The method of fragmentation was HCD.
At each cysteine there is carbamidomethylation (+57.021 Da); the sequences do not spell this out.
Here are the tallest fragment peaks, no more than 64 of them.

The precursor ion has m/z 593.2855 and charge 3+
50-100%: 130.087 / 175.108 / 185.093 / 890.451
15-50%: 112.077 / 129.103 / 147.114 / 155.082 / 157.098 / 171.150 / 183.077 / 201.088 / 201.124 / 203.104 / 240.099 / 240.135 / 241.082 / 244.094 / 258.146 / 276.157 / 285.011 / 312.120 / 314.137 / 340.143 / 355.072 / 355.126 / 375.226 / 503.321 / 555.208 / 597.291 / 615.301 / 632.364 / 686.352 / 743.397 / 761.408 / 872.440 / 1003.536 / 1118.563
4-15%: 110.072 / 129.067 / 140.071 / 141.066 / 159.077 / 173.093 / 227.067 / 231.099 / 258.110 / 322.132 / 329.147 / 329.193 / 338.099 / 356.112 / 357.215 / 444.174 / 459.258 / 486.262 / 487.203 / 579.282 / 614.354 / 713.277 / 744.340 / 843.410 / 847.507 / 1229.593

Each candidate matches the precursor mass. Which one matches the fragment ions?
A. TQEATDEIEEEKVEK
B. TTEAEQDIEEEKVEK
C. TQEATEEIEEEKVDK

B - TTEAEQDIEEEKVEK. b and y ions matched to peaks: 8 for A, 10 for B and 2 for C.

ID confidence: secure
Annotated peaks: 147.114: y1, 276.157: y2, 375.226: y3, 503.321: y4, 632.364: y5, 761.408: y6, 890.451: y7, 1003.536: y8, 1118.563: y9, 203.104: b2, 129.103: y1-H2O, 130.087: y1-NH3, 258.146: y2-H2O, 357.215: y3-H2O, 614.354: y5-H2O, 743.397: y6-H2O, 872.440: y7-H2O, 1229.593: y10-NH3, 615.301: y10-NH3^2+, 185.093: b2-H2O, 314.137: b3-H2O, 175.108: a2, 173.093: internal-EA-CO, 183.077: internal-EA-H2O, 201.088: internal-EA, 231.099: internal-TE, 240.099: internal-EQ-H2O, 244.094: internal-QD, 258.110: internal-EQ, 329.147: internal-AEQ, 444.174: internal-AEQD, 486.262: internal-EEKV, 487.203: internal-DIEE